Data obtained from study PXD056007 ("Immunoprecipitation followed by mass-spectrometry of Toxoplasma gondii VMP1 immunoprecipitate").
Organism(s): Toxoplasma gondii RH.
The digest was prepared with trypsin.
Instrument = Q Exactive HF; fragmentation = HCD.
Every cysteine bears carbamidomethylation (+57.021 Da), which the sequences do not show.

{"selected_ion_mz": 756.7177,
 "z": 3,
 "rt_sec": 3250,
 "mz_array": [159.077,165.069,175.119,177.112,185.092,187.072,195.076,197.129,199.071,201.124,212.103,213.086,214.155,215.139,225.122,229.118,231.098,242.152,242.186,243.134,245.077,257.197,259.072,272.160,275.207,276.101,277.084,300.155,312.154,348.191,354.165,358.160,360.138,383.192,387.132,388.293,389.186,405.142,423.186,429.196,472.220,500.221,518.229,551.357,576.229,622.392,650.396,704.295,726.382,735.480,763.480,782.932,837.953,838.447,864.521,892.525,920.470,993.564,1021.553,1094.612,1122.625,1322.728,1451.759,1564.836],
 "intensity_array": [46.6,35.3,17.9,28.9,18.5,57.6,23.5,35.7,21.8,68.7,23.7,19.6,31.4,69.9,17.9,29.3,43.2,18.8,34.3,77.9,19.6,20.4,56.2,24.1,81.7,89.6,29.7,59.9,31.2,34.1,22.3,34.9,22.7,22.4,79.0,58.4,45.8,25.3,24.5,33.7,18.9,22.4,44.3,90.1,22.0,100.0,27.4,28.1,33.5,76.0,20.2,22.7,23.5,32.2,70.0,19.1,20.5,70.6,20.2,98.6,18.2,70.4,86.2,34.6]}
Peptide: ADLEM(ox)QIES(fo)LTEELAYLKK (0.85)
PTMs: oxidation on M5 and formylation on S9
Precursor error: +3.1 ppm
Explained intensity: 82%
Backbone bonds with an ion: 15 of 18
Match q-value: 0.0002
From protein: Keratin, type I cytoskeletal 10 (KRT10, P13645)
Species: Homo sapiens
Neutral mass: 2267.131 Da
Residues the ladder does not order: A1-D2, S9-L10
What each peak is: 159.077: a2 | 187.072: b2 | 197.129: internal LT-18 | 201.124: internal DL-28 | 213.086: internal TE-18 | 214.155: internal QI-28 | 215.139: internal LT | 225.122: internal LE-18 | 229.118: internal DL | 231.098: internal TE | 242.152: internal QI | 242.186: internal LK | 243.134: internal LE | 245.077: internal ES(fo) | 257.197: y2-18 | 272.160: a3 | 275.207: y2 | 276.101: internal M(ox)Q | 277.084: internal EM(ox) | 300.155: b3 | 348.191: internal LAY | 358.160: internal DLE | 360.138: internal TEE | 387.132: internal EM(ox)Q-18 | 388.293: y3 | 389.186: internal M(ox)QI | 405.142: internal EM(ox)Q | 429.196: b4 | 518.229: internal LEM(ox)Q | 551.357: y4 | 576.229: b5 | 622.392: y5 | 704.295: b6 | 726.382: y12^2+ | 735.480: y6 | 782.932: y13^2+ | 837.953: y14-18^2+ | 838.447: y14-17^2+ | 864.521: y7 | 920.470: y15^2+ | 993.564: y8 | 1094.612: y9 | 1322.728: y11 | 1451.759: y12 | 1564.836: y13